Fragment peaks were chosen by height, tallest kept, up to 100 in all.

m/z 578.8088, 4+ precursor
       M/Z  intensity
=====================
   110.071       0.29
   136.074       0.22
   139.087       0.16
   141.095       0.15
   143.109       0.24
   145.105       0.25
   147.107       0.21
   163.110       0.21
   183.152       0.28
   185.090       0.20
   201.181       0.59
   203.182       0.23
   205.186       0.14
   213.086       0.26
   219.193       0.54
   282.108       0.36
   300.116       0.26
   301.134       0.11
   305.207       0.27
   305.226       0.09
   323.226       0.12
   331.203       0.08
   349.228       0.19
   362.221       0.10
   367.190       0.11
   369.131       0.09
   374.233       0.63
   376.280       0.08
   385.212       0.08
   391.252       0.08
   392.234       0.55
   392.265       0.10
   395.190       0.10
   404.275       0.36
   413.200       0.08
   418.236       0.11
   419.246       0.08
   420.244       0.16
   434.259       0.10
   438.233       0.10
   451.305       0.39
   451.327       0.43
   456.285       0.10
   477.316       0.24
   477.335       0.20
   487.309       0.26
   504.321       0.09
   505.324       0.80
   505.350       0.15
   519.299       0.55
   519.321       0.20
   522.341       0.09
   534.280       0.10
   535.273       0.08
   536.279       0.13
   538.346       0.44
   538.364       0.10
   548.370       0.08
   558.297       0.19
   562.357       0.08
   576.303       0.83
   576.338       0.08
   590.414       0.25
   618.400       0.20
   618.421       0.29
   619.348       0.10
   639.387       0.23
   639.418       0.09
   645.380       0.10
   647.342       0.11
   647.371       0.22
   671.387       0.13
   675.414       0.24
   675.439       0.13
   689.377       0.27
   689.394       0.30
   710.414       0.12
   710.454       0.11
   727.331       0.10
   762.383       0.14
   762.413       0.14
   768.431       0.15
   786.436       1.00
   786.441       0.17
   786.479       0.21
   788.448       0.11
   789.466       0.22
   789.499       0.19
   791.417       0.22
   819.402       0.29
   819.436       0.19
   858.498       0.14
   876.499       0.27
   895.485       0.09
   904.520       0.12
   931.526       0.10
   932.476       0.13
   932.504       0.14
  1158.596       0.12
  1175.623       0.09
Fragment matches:
- 451.327: y1 +K[iTRAQ8plex]
- 538.346: y2 +S
- 639.387: y3 +T
- 710.454: y4 +A
- 895.485: y6 +GQ
- 762.383: y12++
- 819.402: y13++ +N
- 392.234: b1 +[iTRAQ8plex]-S
- 505.324: b2 +L
- 618.421: b3 +L
- 675.439: b4 +G
- 789.466: b5 +N
- 876.499: b6 +S
- 1175.623: b9 +PDS
- 487.309: b2-H2O
- 858.498: b6-H2O
- 1158.596: b9-NH3
- 477.335: a2
- 590.414: a3
- 282.108: internal SPD-H2O
- 300.116: internal SPD
- 413.200: internal PDSI
- 305.207: cleaved tag
ID: [iTRAQ8plex]-SLLGNSPDSIEGQATSK[iTRAQ8plex] [99%]
PTMs: an iTRAQ 8-plex tag on the N-terminus and an iTRAQ 8-plex tag on K17; Chemical formula: C84[13C]14H166N26[15N]2O35; Theoretical neutral mass: 2311.2481 Da; Mass error: -18.1 ppm; Cleavages seen: 12 of 16; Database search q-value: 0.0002; Protein's organism: Arachis hypogaea; Measured neutral mass: 2311.206 Da; Residues the ladder does not order: P7-S9, I10-E11, G12-Q13

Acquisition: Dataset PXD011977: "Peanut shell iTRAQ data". The specimen is from Arachis hypogaea. Experimental condition: run type: fraction series; material: shell; extract: high-pH reversed-phase peptide fraction; itraq channels: mixed treatment conditions. Peptides were produced with trypsin as the protease. What were the spectra measured on? TripleTOF 5600.